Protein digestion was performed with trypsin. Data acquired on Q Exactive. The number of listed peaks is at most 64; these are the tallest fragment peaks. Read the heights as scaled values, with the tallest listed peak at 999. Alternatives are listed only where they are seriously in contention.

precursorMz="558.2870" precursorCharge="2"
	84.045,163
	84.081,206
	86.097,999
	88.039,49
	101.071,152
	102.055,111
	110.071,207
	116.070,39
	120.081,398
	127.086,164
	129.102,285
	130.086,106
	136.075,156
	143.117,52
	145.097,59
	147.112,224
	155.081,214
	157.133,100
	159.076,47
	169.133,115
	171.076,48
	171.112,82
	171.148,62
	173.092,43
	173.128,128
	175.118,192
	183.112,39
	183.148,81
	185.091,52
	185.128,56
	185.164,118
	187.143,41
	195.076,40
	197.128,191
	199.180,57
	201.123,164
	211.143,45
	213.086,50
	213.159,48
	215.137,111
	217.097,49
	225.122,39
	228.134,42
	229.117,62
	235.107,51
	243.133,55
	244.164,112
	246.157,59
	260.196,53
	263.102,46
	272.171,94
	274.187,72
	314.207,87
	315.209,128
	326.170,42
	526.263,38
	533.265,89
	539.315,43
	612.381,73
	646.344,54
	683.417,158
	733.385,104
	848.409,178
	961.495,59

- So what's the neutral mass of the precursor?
  1114.559 Da [(m/z − 1.00728) × 2].

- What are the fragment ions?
  y1 = 175.118, y2 = 246.157, y5 = 533.265, y6 = 646.344, y7 = 733.385, y8 = 848.409, y9 = 961.495, b2 = 155.081, a2 = 127.086, int. PID = 326.170, imm E-H2O = 84.045, imm L/I = 86.097, imm D = 88.039, imm E = 102.055

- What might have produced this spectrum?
  GPIDSITGEAR
Estimated probability: 99%

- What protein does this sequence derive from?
  Plexin-A4 (plxna4, Q6BEA0), residues 1481 to 1491 (shared; other genes: 1).

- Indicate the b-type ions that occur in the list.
  b2.